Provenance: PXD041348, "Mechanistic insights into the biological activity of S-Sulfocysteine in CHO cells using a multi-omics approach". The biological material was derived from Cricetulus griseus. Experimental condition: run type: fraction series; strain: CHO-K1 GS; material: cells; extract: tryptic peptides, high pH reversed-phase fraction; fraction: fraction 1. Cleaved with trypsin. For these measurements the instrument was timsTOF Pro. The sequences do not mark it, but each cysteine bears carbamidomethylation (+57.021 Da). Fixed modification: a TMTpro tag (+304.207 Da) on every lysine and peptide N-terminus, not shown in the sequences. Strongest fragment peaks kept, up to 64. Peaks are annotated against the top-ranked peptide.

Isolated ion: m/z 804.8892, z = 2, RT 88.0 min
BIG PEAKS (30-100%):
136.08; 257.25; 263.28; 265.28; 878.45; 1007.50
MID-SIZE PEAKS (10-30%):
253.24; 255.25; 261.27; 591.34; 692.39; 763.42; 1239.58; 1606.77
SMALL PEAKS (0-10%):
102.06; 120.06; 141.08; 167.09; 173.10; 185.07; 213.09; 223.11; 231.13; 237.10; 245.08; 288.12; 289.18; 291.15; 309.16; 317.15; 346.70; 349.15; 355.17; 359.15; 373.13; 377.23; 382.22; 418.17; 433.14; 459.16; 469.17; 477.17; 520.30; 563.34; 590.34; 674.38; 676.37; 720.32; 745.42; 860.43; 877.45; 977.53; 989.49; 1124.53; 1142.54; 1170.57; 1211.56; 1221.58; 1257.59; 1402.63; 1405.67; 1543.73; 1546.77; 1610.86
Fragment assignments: b2 at 520.30, b3 at 591.34, b4 at 692.39, b5 at 763.42, b6 at 878.45, b7 at 1007.50, b8 at 1170.57, b9 at 1257.59, b4-H2O at 674.38, b5-H2O at 745.42, b6-H2O at 860.43, b7-H2O at 989.49, b9-H2O at 1239.58, b10-H2O at 1402.63, a3 at 563.34, internal TAD at 288.12, internal ATAD at 359.15, Imm-E at 102.06, Imm-Y at 136.08
Candidate peptides: {"SQATADEYSYVA": 0.99}
Monoisotopic mass: 1607.7640 Da; Mass error: -0.1 ppm; Protein match: Cullin-2 (Cul2, G3HT32); Protein positions: 734-745; Organism: Cricetulus griseus; Order taken from the database: S1-Q2, Y10-A12